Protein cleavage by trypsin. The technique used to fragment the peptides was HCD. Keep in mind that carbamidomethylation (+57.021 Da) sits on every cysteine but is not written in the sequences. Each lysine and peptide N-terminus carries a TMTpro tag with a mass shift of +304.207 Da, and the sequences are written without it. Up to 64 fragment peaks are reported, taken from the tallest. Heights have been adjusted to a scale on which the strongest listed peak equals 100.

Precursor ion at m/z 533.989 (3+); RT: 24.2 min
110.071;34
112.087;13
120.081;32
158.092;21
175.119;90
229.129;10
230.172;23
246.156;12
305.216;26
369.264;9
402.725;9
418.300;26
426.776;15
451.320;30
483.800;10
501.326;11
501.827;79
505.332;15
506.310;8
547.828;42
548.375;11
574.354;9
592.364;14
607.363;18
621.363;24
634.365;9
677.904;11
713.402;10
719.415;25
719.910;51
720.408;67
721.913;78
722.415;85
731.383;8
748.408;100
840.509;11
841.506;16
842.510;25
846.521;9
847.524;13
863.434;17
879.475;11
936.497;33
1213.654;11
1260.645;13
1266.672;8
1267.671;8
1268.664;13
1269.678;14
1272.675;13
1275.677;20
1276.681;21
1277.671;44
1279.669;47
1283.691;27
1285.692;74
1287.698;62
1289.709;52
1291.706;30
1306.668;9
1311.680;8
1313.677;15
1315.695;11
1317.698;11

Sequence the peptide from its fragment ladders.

With a charge of 3+, the precursor at m/z 533.989 amounts to 1598.945 Da as a neutral molecule.

Reading from the C-terminal end, the y series starts at water plus a proton (19.018):
y1 175.119: +156.101 = R
y2 246.156: +71.037 = A
y4 506.310: +260.154 = a gap (could be F + L/I, in either order)
y5 634.365: +128.055 = Q
y6 748.408: +114.043 = N
y7 863.434: +115.026 = D
Going from the last y ion to the whole peptide (MH+): 736.52 = K(+304.21) with the terminal +304.21

Result: KDNQ<260.154>AR, incomplete where a mass is shown.

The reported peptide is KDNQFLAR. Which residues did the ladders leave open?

260.154 = FL (calculated 260.152)
Calculated mass 1598.939 Da; observed 1598.945 Da.

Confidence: firm
Ions assigned: 175.119 y1, 246.156 y2, 506.310 y4, 634.365 y5, 748.408 y6, 863.434 y7, 369.264 b1 2+, 426.776 b2 2+, 483.800 b3 2+, 547.828 b4 2+, 621.363 b5 2+, 677.904 b6 2+, 158.092 y1-NH3, 229.129 y2-NH3, 731.383 y6-NH3, 112.087 R-NH3 immonium, 120.081 F immonium, 305.216 tag ion